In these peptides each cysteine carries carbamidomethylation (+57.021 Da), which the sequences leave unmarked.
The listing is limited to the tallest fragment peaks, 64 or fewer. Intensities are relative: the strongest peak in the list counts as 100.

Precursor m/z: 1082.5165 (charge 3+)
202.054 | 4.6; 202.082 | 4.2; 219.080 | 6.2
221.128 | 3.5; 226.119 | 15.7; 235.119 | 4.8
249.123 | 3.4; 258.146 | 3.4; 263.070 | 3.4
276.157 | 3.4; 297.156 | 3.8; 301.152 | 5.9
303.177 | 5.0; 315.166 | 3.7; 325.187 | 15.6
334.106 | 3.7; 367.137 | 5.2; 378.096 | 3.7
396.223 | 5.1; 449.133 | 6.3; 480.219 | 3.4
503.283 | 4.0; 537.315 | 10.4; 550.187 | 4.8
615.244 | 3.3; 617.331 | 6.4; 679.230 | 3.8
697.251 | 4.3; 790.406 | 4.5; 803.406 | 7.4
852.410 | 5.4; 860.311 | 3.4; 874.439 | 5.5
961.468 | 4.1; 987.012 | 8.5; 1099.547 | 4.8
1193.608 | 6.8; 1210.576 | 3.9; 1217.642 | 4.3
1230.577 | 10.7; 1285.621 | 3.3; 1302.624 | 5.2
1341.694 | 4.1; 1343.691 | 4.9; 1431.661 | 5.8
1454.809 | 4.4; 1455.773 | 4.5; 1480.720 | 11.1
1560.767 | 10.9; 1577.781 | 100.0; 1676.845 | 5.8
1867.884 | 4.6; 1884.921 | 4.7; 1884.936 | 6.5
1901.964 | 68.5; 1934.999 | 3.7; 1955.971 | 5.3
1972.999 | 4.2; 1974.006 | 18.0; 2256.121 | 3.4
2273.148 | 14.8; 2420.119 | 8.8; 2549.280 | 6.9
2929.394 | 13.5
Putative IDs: {"AM[Oxidation]DDTFYLSNVAPQVPHLNQNAWNNLEK": "very high, 99%"}
Elemental formula: C143H213N39O46S
Theoretical neutral mass: 3244.5248 Da
Share of listed intensity explained: 74%
Bond coverage: 19 of 27
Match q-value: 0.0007
Source protein: Endonuclease (Endog, A0A8C2N0M0)
Measured neutral mass: 3244.528 Da
Order not fixed by the main ion series: A1-M2, S9-V11, P13-Q14, N19-N21, N25-L26, E27-K28
Peak labels:
276.16,y2
503.28,y4
617.33,y5
803.41,y6
874.44,y7
1230.58,y10
1343.69,y11
1480.72,y12
1577.78,y13
1676.85,y14
1901.96,y16
1973.00,y17
987.01,y17 2+
2273.15,y20
1193.61,y21 2+
2549.28,y22
219.08,b2
334.11,b3
449.13,b4
550.19,b5
697.25,b6
860.31,b7
258.15,y2-H2O
1560.77,y13-NH3
1884.94,y16-NH3
1955.97,y17-NH3
2256.12,y20-NH3
679.23,b6-H2O
202.08,internal SN
221.13,internal TF-CO
226.12,internal PQ
235.12,internal PH
249.12,internal TF
263.07,internal M[Oxidation]D
297.16,internal APQ
301.15,internal SNV
315.17,internal LSN
325.19,internal PQV
378.10,internal M[Oxidation]DD
396.22,internal VAPQ

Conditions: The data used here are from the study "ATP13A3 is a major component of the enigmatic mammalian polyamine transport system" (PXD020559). The sample analysed here came from Cricetulus griseus. The sample: strain: CHO cells; material: cells; extract: membrane fraction. Protease used: trypsin. Acquisition was done on Q Exactive HF. The peak lists were processed by MaxQuant, which moves fragments of known charge to their 1+ m/z.